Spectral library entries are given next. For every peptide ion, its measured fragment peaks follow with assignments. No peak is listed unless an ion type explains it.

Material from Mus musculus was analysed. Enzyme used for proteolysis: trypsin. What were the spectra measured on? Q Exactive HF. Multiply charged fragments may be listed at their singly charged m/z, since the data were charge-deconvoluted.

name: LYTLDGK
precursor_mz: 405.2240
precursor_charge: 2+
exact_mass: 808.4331
m_z: [147.113, 186.123, 187.144, 197.128, 204.134, 215.139, 249.160, 277.154, 319.161, 330.166, 387.185, 432.245, 515.283, 533.292, 678.343, 696.357]
relInt: [1063, 181, 1312, 144, 3196, 511, 5288, 710, 3259, 227, 236, 997, 277, 10000, 2202, 6133]
assignment: ["y1", "y2-H2O", "internal-TL-CO", "internal-TL-H2O", "y2", "internal-TL", "a2", "b2", "y3", "internal-TLD", "internal-TLDG", "y4", "y5-H2O", "y5", "y6-H2O", "y6"]
Posterior probability: 99%

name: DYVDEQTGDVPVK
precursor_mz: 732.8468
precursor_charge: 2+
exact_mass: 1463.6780
m_z: [147.113, 169.133, 197.129, 215.103, 251.103, 279.098, 343.234, 344.147, 378.166, 442.304, 614.351, 715.401, 972.501, 1087.529, 1186.594]
relInt: [574, 472, 540, 294, 10000, 7876, 5479, 323, 640, 2483, 1617, 931, 1847, 6367, 709]
assignment: ["y1", "internal-VP-CO", "internal-VP", "internal-VD", "a2", "b2", "y3", "internal-VDE", "b3", "y4", "y6", "y7", "y9", "y10", "y11"]
Posterior probability: 99%

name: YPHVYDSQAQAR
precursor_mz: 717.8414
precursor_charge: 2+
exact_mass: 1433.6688
m_z: [175.119, 209.140, 233.128, 235.119, 237.134, 380.172, 398.182, 469.254, 497.247, 660.342, 775.365, 938.434, 1037.503, 1174.559, 1271.615]
relInt: [365, 1519, 307, 1019, 2404, 498, 334, 624, 250, 1399, 322, 7441, 3289, 10000, 999]
assignment: ["y1", "internal-HV-CO", "a2", "internal-PH", "internal-HV", "b3-H2O", "b3", "a4", "b4", "y6", "y7", "y8", "y9", "y10", "y11"]
Posterior probability: 99%

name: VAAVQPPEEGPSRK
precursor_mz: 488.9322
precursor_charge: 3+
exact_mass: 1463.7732
m_z: [143.118, 147.113, 171.113, 242.150, 299.172, 544.322, 802.400, 899.459, 996.513, 1107.553]
relInt: [1567, 430, 1608, 531, 247, 432, 250, 1121, 10000, 1189]
assignment: ["a2", "y1", "b2", "b3", "internal-AVQ", "y5", "y7", "y8", "y9", "y10-NH3"]
Posterior probability: 99%

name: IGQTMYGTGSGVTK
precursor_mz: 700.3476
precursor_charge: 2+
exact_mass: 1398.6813
m_z: [143.118, 147.113, 157.097, 171.113, 186.088, 205.101, 212.103, 230.114, 230.150, 233.096, 248.161, 269.125, 271.177, 287.135, 299.172, 382.209, 400.219, 404.250, 418.176, 491.283, 513.250, 531.261, 548.305, 615.297, 649.354, 676.314, 688.362, 691.342, 691.835, 706.374, 851.432, 869.438, 1000.479, 1101.527, 1211.574, 1268.596, 1286.606]
relInt: [192, 643, 118, 684, 806, 124, 417, 590, 354, 532, 1677, 700, 258, 887, 1688, 625, 912, 808, 187, 484, 437, 478, 1385, 125, 1168, 231, 286, 518, 266, 7544, 105, 10000, 5010, 5400, 2195, 562, 2064]
assignment: ["a2", "y1", "internal-GV", "b2", "internal-GQ", "internal-TM-CO", "internal-QT-H2O", "internal-QT", "y2-H2O", "internal-TM", "y2", "internal-GQT-H2O", "a3", "internal-GQT", "b3", "b4-H2O", "b4", "y4", "internal-GQTM", "y5", "b5-H2O", "b5", "y6", "y12 2+", "y7", "b6-H2O", "y8-H2O", "precursor-H2O 2+", "precursor-NH3 2+", "y8", "y9-H2O", "y9", "y10", "y11", "y12-H2O", "y13-H2O", "y13"]
Posterior probability: 99%

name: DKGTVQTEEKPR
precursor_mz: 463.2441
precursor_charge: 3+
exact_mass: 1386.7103
m_z: [159.077, 175.119, 192.124, 226.119, 227.103, 228.135, 244.130, 256.153, 272.172, 315.167, 320.676, 400.268, 435.229, 457.242, 501.269, 529.311, 658.354, 741.391, 759.402, 870.437, 887.461, 986.529, 1126.583, 1144.598, 1255.671, 1272.692, 1387.722]
relInt: [132, 771, 141, 1553, 220, 245, 933, 398, 2568, 202, 301, 2461, 1026, 761, 447, 3320, 2098, 367, 4727, 2196, 1526, 651, 2932, 10000, 634, 2688, 9189]
assignment: ["internal-GT", "y1", "y3-NH3 2+", "b2-H2O", "b2-NH3", "internal-VQ", "b2", "y4-H2O 2+", "y2", "b6 2+", "y5-H2O 2+", "y3", "y7-H2O 2+", "precursor-H2O 3+", "b5", "y4", "y5", "y6-H2O", "y6", "y7-NH3", "y7", "y8", "y10-H2O", "y10", "y11-NH3", "y11", "precursor"]
Posterior probability: 99%